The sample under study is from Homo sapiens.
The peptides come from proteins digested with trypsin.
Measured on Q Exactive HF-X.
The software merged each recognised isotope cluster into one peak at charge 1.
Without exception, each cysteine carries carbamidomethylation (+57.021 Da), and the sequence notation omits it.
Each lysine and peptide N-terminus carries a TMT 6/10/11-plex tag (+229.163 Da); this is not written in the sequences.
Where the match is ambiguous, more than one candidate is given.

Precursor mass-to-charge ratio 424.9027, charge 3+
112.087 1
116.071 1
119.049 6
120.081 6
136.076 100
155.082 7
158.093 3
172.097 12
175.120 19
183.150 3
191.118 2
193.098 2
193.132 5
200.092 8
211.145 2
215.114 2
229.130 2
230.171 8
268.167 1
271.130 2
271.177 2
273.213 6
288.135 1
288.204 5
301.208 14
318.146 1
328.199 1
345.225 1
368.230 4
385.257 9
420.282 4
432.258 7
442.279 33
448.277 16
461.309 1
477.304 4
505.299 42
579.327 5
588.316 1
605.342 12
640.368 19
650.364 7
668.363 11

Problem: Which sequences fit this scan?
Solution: AFGYYGPLR (99%)

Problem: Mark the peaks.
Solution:
175.120: y1 +R
288.204: y2 +L
385.257: y3 +P
193.132: y3^2+
442.279: y4 +G
605.342: y5 +Y
301.208: b1 +A
448.277: b2 +F
505.299: b3 +G
668.363: b4 +Y
158.093: y1-NH3
271.177: y2-NH3
368.230: y3-NH3
588.316: y5-NH3
273.213: a1
420.282: a2
477.304: a3
640.368: a4
155.082: int GP
183.150: int PL-CO
211.145: int PL
268.167: int GPL
318.146: int YGP
112.087: immonium R-NH3
120.081: immonium F
136.076: immonium Y
230.171: tag ion

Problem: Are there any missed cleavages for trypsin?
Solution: The peptide contains none.

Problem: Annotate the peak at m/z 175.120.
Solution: m/z 175.120 represents y1, namely the last residue (R), charge 1+.